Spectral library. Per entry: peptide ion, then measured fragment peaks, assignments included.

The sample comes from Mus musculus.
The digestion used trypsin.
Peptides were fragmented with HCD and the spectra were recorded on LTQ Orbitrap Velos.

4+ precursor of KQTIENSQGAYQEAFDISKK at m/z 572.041
[177.004,75]
[177.112,14]
[181.062,16]
[181.096,49]
[186.086,15] "internal QG"
[187.143,33] "internal TI-CO"
[191.117,14]
[198.123,17] "internal SK-H2O"
[201.123,21] "internal IS"
[202.083,19] "internal NS"
[207.111,31]
[212.102,17]
[215.139,20] "internal TI"
[216.135,79] "internal SK"
[226.080,19]
[239.151,29] "b2-H2O"
[240.134,34] "b2-NH3"
[241.081,19]
[257.159,27] "b2"
[258.107,20] "internal QE"
[263.103,25] "internal FD"
[275.103,13]
[275.210,40] "y2"
[292.128,73] "internal YQ"
[295.103,15]
[312.125,24]
[313.115,31]
[330.140,13] "internal NSQ"
[334.139,35] "internal AFD"
[353.072,13]
[358.205,26] "b3"
[362.240,100] "y3"
[403.164,16] "internal YQE-H2O"
[421.169,15] "internal YQE"
[424.147,13]
[443.300,15] "a4"
[445.189,17]
[453.284,17] "b4-H2O"
[454.261,18] "b4-NH3"
[471.297,42] "b4"
[475.324,77] "y4"
[524.279,17] "y9-H2O^2"
[524.775,22] "y9-NH3^2"
[574.216,14]
[590.351,84] "y5"
[600.336,50] "b5"
[601.323,23]
[602.309,16]
[651.345,18]
[660.273,15]
[697.346,21] "b6-NH3"
[714.373,32] "b6"
[715.356,13]
[737.414,56] "y6"
[801.409,18] "b7"
[808.452,71] "y7"
[809.441,32]
[919.475,22] "y8-H2O"
[937.498,77] "y8"
[938.483,45]
[1048.550,39] "y9-NH3"
[1049.500,17]
[1065.544,21] "y9"
[1228.614,18] "y10"
Certainty: confident, 99%

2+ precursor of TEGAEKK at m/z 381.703
[55.019,3]
[56.050,7]
[70.066,6]
[72.081,3]
[74.061,39] "a1"
[84.045,15] "imm(E-H2O)"
[84.081,38] "imm(K-NH3)"
[86.097,8]
[89.061,4]
[98.060,4]
[99.044,24]
[101.071,14]
[102.056,16] "imm(E)"
[110.072,2]
[119.049,10]
[120.081,3]
[129.066,8]
[129.102,100] "y1-H2O"
[130.086,16] "y1-NH3"
[136.076,7]
[140.071,33]
[141.067,6]
[147.113,27] "y1"
[158.083,5]
[159.076,8]
[167.080,4]
[168.066,20]
[169.065,2]
[170.044,4]
[171.139,4]
[172.944,2]
[175.119,7]
[185.092,22]
[187.073,4]
[187.106,3]
[201.088,4]
[203.103,84] "a2"
[207.113,11]
[212.104,2]
[213.088,3] "b2-H2O"
[227.115,3]
[228.123,6]
[231.098,21] "b2"
[235.113,2]
[240.134,31]
[246.129,2]
[255.123,3]
[257.197,7] "y2-H2O"
[258.148,3] "y5-NH3^2"
[262.150,5]
[275.208,25] "y2"
[276.215,3]
[288.122,6] "b3"
[305.113,3]
[310.175,5]
[322.176,8] "y6-H2O^2"
[323.118,11]
[339.172,2]
[341.133,5]
[363.186,5]
[386.233,6]
[404.230,5]
[475.288,2] "y4"
[532.307,23] "y5"
Certainty: probable, 85%